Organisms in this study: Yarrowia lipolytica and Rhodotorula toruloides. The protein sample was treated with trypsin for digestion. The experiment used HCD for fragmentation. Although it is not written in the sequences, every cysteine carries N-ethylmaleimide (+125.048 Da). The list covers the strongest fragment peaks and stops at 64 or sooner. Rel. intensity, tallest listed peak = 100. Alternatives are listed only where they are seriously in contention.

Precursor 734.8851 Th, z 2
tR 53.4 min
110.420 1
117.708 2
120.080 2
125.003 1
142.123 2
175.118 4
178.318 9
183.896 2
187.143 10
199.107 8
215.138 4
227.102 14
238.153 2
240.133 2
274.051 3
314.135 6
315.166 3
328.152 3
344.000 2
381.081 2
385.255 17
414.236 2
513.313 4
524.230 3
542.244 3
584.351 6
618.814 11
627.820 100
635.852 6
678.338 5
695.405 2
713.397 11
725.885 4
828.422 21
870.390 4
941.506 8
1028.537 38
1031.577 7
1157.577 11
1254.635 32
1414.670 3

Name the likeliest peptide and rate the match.
LTPESLDEAQPLR, 99%

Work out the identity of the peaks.
y1+ at 175.118; a2+ at 187.143; internal TP at 199.107; b2+ at 215.138; internal PE at 227.102; internal PES at 314.135; internal TPE at 328.152; y3+ at 385.255; y4+ at 513.313; internal PESLD at 542.244; y5+ at 584.351; y11-H2O++ at 618.814; y11++ at 627.820; y12++ at 678.338; y6+ at 713.397; precursor-H2O++ at 725.885; y7+ at 828.422; y8+ at 941.506; y9+ at 1028.537; y10+ at 1157.577; y11+ at 1254.635